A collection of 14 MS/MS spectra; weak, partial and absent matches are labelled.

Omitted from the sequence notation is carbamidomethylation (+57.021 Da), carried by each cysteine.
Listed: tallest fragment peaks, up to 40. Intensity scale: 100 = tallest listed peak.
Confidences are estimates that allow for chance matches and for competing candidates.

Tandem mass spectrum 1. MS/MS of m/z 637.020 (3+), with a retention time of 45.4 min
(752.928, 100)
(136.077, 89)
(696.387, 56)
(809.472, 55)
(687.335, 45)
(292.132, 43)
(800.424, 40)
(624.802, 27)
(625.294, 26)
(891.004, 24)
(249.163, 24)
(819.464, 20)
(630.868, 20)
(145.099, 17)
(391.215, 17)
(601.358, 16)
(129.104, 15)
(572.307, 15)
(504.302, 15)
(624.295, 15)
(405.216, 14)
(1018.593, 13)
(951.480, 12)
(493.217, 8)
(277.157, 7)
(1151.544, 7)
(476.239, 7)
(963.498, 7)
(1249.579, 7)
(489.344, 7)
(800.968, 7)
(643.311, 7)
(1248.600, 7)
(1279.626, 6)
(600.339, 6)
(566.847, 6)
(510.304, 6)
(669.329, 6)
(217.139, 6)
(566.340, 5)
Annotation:
y4	489.344
y7	819.464
y9	1018.593
y10++	566.340
y11++	630.868
y12++	696.387
y13++	752.928
y14++	809.472
y15++	891.004
b3	292.132
b4	405.216
y1-H2O	129.104
y14-NH3++	800.968
int YL-CO	249.163
int YL	277.157
immonium Y	136.077
y10++ M+1	566.847
Sequence: GAYLLMELAKSQDKTLK, 90%

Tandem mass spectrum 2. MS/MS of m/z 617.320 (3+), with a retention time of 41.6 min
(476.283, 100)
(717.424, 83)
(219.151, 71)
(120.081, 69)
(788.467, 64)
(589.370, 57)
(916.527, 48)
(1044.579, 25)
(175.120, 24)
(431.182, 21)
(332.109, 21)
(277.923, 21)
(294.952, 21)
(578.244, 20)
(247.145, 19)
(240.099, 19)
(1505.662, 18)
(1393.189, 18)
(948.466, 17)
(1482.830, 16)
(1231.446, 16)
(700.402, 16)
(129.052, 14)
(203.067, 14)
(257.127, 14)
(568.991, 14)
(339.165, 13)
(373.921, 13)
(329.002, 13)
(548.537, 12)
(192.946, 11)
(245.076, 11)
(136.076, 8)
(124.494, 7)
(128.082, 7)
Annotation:
y1	175.120
y4	476.283
y5	589.370
y6	717.424
y7	788.467
y8	916.527
y9	1044.579
b2	247.145
b5	578.244
y6-NH3	700.402
a2	219.151
int SD	203.067
int DE	245.076
int QQ	257.127
int SDE	332.109
int SDEV	431.182
immonium F	120.081
Sequence: VFSDEVQQQAQLSTIR via the M+1 peak, 90%

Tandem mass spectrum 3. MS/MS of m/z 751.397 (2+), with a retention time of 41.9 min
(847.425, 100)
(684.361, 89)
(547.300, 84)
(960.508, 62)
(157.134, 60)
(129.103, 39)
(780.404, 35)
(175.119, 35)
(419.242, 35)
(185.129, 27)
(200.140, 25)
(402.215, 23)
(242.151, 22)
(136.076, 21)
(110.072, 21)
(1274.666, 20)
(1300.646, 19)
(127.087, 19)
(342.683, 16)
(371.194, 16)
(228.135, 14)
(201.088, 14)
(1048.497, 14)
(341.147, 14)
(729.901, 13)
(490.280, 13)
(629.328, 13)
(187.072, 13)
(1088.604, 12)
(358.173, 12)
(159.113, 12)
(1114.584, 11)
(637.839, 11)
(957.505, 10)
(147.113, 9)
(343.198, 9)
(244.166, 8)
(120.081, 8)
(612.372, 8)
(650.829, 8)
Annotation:
y1	175.119
y3	419.242
y4	490.280
y5	547.300
y6	684.361
y6++	342.683
y7	847.425
y8	960.508
y9	1088.604
y11	1274.666
y11++	637.839
b2	228.135
y3-NH3	402.215
y11-NH3++	629.328
a2	200.140
int GE	187.072
immonium H	110.072
immonium F	120.081
immonium Y	136.076
Sequence: (+43.01)-ALGEKLYHGAPFR, 99%

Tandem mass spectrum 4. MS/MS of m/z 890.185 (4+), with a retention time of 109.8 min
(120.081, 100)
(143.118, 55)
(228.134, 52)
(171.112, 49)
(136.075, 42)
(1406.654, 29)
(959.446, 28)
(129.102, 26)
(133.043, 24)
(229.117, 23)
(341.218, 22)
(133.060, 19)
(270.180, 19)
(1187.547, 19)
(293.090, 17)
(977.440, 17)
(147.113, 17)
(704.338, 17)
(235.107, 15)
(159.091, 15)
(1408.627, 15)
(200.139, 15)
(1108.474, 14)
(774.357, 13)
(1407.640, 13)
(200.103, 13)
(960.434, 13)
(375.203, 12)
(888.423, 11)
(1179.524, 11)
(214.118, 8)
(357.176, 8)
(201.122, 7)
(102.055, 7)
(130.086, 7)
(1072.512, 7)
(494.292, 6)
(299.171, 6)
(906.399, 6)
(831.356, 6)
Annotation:
y1	147.113
y4	494.292
y7	906.399
y8	977.440
y9	1108.474
y10	1179.524
y13	1406.654
b7	774.357
b9	959.446
b10	1072.512
b11	1187.547
y1-H2O	129.102
y1-NH3	130.086
y8-NH3	960.434
int IGG	228.134
int GQL	299.171
int LNL	341.218
int QLD	357.176
int FLN	375.203
immonium E	102.055
immonium F	120.081
immonium C(cam)	133.043
Sequence: KLDTNSDGQLDFSEFLNLIGGLAMACHDSFLK via the M+1 peak, 85% / something else, 15%

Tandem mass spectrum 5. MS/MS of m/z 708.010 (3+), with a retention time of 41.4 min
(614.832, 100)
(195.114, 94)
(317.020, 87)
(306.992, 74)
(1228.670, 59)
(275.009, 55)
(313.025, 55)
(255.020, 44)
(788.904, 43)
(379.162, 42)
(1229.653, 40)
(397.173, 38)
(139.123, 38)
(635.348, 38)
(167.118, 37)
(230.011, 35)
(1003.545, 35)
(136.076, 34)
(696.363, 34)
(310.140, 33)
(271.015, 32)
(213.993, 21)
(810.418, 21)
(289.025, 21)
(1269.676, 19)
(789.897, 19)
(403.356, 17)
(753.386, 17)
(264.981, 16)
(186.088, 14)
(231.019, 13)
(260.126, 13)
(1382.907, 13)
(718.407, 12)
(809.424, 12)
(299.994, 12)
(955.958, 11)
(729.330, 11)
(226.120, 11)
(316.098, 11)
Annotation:
y6	718.407
y9	1003.545
y11++	614.832
y12++	696.363
y13++	753.386
y14++	788.904
b2-H2O	195.114
b3-H2O	310.140
b4-H2O	397.173
immonium Y	136.076
Sequence: (+42.01)-LGDSMANYPQGLDDKTNIK, 90%

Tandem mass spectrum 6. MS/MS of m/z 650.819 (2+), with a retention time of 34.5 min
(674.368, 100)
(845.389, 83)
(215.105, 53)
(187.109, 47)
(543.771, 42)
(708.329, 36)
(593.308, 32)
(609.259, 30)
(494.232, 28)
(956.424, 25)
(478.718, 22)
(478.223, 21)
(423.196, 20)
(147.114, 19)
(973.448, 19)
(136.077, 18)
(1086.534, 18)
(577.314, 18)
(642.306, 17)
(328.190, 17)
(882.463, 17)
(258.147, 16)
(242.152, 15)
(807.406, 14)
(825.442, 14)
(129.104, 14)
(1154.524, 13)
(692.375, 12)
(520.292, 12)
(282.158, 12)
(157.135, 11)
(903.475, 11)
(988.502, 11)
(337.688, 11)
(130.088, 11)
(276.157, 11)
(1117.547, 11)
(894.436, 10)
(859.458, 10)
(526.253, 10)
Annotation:
y1	147.114
y2	276.157
y4	494.232
y5	609.259
y6	708.329
y7	845.389
y7++	423.196
y8	973.448
y9	1086.534
y9++	543.771
b2	215.105
b3	328.190
b5	593.308
b6	692.375
b7	807.406
b8	894.436
b10	1154.524
y1-H2O	129.104
y1-NH3	130.088
y2-H2O	258.147
y8-NH3	956.424
y8-H2O++	478.223
y8-NH3++	478.718
b6-H2O	674.368
b6-H2O++	337.688
a2	187.109
prec-NH3++	642.306
int LQ	242.152
Sequence: DVLQHVDSMQ(+0.98)K, 99%

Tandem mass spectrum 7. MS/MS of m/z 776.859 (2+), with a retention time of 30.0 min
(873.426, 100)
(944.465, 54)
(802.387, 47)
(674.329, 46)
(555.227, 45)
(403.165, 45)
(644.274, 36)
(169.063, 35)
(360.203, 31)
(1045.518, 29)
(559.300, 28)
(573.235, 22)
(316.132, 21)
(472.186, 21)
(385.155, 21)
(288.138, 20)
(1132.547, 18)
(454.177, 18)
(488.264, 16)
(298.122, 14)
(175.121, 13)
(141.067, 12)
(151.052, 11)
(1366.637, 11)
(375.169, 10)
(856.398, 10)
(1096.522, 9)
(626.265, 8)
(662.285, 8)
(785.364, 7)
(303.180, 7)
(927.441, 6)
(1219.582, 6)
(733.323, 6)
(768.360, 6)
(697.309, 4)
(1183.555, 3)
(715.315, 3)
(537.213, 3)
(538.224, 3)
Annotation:
y1	175.121
y2	303.180
y3	360.203
y4	488.264
y5	559.300
y6	674.329
y7	802.387
y8	873.426
y9	944.465
y10	1045.518
y11	1132.547
y12	1219.582
y13	1366.637
y7-NH3	785.364
y8-NH3	856.398
y9-NH3	927.441
b2-H2O	169.063
b3-H2O	316.132
b4-H2O	403.165
b7-H2O	662.285
b8-H2O	733.323
Sequence: (+42.01)-GSFSSTAAQDAQGQR, 99%

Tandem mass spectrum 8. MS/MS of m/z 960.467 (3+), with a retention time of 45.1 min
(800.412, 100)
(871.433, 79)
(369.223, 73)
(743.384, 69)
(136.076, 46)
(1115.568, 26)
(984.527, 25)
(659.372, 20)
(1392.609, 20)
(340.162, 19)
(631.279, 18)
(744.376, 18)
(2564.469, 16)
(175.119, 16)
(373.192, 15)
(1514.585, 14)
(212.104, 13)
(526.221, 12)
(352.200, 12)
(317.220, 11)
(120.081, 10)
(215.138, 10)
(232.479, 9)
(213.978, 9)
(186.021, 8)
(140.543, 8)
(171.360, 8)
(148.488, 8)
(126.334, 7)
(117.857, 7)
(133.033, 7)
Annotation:
y1	175.119
y3	369.223
y7	743.384
y8	800.412
y9	871.433
y10	984.527
y11	1115.568
b3	373.192
y3-NH3	352.200
int PN	212.104
int QPN	340.162
int PNQYQ	631.279
immonium F	120.081
immonium Y	136.076
Sequence: MLQTQNAAFQPNQYQMLAGPGGYPPR via the M+1 peak, 90%

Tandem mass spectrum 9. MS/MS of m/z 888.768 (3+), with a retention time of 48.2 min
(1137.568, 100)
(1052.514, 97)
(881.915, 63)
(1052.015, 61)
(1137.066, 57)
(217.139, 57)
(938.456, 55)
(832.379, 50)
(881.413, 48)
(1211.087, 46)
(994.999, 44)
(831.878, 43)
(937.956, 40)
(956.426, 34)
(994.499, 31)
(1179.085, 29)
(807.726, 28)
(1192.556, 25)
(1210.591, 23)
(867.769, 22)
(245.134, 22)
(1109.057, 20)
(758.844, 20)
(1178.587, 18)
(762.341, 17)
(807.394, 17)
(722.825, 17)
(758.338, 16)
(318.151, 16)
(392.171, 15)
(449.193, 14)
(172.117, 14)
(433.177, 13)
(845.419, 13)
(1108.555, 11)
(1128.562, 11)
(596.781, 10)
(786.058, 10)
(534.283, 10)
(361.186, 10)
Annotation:
y3	361.186
y7	762.341
y9	956.426
y11	1192.556
y11++	596.781
y13++	722.825
y14++	758.338
y15++	831.878
y16++	881.413
y17++	937.956
y18++	994.499
y19++	1052.015
y20++	1108.555
y21++	1137.066
y22++	1210.591
y22+++	807.394
b2	245.134
b3	392.171
b4	449.193
y21-NH3++	1128.562
y22-CH4SO++	1178.587
a2	217.139
int LM(+15.99)G	318.151
int M(+15.99)GLD	433.177
y14++ M+1	758.844
y22+++ M+1	807.726
y15++ M+1	832.379
y16++ M+1	881.915
y17++ M+1	938.456
y18++ M+1	994.999
y19++ M+1	1052.514
y20++ M+1	1109.057
y21++ M+1	1137.568
y22-CH4SO++ M+1	1179.085
y22++ M+1	1211.087
Sequence: MLM(+15.99)GLDLLVFAHDHVGHGQSEGER, 99%

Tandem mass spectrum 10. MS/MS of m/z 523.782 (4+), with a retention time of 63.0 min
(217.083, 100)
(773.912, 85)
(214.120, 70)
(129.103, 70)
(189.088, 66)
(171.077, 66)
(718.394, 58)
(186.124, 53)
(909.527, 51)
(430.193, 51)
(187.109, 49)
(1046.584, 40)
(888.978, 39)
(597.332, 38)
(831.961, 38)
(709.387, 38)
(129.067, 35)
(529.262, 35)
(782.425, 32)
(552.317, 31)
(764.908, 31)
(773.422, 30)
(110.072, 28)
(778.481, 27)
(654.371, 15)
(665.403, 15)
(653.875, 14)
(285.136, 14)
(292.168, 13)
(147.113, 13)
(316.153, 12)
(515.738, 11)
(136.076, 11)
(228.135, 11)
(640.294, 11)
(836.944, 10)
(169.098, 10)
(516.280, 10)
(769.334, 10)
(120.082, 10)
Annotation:
y1	147.113
y4	552.317
y5	665.403
y6	778.481
y7	909.527
y8	1046.584
y9++	597.332
y10++	653.875
y11++	718.394
y12++	782.425
y13++	831.961
y14++	888.978
b2	217.083
b3	316.153
b4	430.193
b5	529.262
y1-H2O	129.103
y11-H2O++	709.387
y12-H2O++	773.422
y12-NH3++	773.912
b6-NH3	640.294
b7-NH3	769.334
a2	189.088
int VN-CO	186.124
int VN	214.120
int VQ	228.135
int FH	285.136
int YK	292.168
immonium H	110.072
immonium F	120.082
immonium Y	136.076
y10++ M+1	654.371
Sequence: TDVNVQELFHMLLNYKK, 99%

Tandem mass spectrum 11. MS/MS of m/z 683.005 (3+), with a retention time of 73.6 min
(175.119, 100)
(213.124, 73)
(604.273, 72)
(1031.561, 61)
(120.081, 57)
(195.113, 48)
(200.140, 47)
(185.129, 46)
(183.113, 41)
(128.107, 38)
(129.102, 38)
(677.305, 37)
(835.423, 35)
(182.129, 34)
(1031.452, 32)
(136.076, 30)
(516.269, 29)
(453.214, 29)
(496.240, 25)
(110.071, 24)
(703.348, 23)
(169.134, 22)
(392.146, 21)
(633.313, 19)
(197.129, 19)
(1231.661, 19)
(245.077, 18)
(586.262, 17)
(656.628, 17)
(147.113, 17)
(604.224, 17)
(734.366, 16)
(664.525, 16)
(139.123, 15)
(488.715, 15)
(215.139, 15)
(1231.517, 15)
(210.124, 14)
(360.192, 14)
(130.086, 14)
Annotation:
y1	147.113
y4	496.240
b2	213.124
b3	360.192
y1-H2O	129.102
y1-NH3	130.086
b2-H2O	195.113
a1	128.107
a2	185.129
int PV-CO	169.134
int PV	197.129
int ED	245.077
int FED	392.146
immonium H	110.071
immonium F	120.081
Sequence: (+42.01)-LGFEDVIAEPVTTHSFDK, 90%

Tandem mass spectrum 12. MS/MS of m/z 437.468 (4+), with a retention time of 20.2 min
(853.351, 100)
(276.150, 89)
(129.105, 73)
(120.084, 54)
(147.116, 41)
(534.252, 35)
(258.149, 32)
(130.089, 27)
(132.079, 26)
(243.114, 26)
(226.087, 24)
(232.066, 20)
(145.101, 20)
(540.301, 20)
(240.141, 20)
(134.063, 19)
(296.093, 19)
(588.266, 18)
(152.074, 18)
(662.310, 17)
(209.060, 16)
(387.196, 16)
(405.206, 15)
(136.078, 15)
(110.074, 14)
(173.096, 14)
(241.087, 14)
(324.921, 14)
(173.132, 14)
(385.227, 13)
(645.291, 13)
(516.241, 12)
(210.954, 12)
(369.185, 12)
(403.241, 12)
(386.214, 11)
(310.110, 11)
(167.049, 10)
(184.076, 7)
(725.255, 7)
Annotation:
y3	405.206
y5	662.310
b2	258.149
b12+++	534.252
Sequence: KQ(+0.98)EEERKRQEEEK, 45% / KQEEERKRQEEEK via the M+1 peak, 20% / KQEEERKRQ(+0.98)EEEK, 20%

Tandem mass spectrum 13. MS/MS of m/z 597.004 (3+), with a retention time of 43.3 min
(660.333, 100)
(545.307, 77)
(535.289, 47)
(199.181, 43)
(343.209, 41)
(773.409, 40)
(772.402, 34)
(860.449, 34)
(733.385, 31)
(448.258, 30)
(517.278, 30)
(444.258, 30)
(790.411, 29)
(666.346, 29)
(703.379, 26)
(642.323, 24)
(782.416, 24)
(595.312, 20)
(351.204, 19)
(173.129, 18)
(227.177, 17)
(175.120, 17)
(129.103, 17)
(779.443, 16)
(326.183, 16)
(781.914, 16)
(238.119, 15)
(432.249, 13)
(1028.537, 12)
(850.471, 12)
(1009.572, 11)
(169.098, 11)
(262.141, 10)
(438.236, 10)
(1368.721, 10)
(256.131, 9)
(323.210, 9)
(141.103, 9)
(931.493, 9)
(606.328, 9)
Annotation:
y1	175.120
y3	343.209
y4	444.258
y5	545.307
y6	660.333
y7	773.409
y8	860.449
y9	931.493
y10	1028.537
y14	1368.721
y15++	733.385
y16++	781.914
b2	227.177
y3-NH3	326.183
y6-H2O	642.323
a2	199.181
int PA-CO	141.103
int PA	169.098
int SPA-H2O	238.119
int SPA	256.131
int PPGV	351.204
int PPGVS	438.236
int PPPGV	448.258
int PPPGVS	535.289
y16++ M+1	782.416
Sequence: LLPPPGVSPASLDTTPAR, 99%

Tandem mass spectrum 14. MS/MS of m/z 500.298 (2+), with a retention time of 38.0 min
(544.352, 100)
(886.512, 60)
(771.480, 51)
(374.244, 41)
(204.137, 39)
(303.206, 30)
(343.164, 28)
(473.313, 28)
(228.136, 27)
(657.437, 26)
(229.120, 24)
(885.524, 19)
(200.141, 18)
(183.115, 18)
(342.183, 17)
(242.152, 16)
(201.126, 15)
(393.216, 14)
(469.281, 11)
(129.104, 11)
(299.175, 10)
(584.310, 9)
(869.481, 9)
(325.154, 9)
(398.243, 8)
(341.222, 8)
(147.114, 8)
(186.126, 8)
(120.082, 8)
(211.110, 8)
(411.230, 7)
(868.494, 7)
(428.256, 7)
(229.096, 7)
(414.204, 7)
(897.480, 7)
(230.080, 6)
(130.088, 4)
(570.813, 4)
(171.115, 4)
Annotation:
y1	147.114
y2	204.137
y3	303.206
y4	374.244
y5	473.313
y6	544.352
y7	657.437
y8	771.480
y9	886.512
b2	229.120
b3	343.164
y1-H2O	129.104
y1-NH3	130.088
y2-H2O	186.126
y9-NH3	869.481
b2-H2O	211.110
b3-H2O	325.154
a2	201.126
int AV	171.115
int NI-CO	200.141
int NI	228.136
int N(+0.98)N	230.080
int AVA	242.152
int NIA	299.175
int AVAV	341.222
int NIAV	398.243
int N(+0.98)NIA	414.204
Sequence: IN(+0.98)NIAVAVGK, 95%

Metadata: The biological source of the sample is Homo sapiens. The digesting enzyme was trypsin. How were the ions fragmented? By HCD.